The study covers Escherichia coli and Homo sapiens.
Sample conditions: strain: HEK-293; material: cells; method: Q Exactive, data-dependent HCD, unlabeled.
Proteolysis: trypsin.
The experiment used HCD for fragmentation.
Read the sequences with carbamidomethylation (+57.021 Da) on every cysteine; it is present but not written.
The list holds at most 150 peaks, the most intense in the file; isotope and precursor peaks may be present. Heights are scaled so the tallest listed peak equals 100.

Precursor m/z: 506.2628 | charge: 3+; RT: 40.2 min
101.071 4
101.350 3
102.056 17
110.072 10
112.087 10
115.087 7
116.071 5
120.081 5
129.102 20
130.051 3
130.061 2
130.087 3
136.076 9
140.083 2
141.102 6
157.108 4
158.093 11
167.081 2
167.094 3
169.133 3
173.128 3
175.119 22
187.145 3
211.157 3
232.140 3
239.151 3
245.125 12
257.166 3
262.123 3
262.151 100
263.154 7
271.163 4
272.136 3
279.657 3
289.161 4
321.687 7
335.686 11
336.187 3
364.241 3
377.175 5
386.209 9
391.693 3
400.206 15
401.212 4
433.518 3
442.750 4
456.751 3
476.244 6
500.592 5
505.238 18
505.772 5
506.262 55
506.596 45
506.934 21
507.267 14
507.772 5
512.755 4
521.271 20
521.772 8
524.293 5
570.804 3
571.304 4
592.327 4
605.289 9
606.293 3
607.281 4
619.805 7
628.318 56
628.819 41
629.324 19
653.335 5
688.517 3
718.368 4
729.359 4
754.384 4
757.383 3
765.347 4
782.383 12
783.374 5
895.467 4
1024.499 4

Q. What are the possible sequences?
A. {"RVREEEIEVDSR": 0.99}

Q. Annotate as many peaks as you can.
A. E immonium 102.056; R-NH3 immonium 112.087; b2-NH3^2 120.081; y1-H2O 157.108; y1-NH3 158.093; y1 175.119; b2-NH3 239.151; y2-NH3 245.125; y2 262.151; y2+i 263.154; b4^2 271.163; b5^2 335.686; b5^2+i 336.187; y3 377.175; b6-NH3^2 391.693; b6^2 400.206; b7^2 456.751; y4 476.244; p-NH3^3 500.592; p^3 506.262; p^3+i 506.596; p^3+2i 506.934; p^3+3i 507.267; b8-NH3^2 512.755; b8^2 521.271; b8^2+i 521.772; b4-NH3 524.293; b9^2 570.804; b9^2+i 571.304; y5 605.289; y5+i 606.293; b10-NH3^2 619.805; b10^2 628.318; b10^2+i 628.819; b10^2+2i 629.324; b5-NH3 653.335; y6 718.368; b6-NH3 782.383; b7-NH3 895.467; b8-NH3 1024.499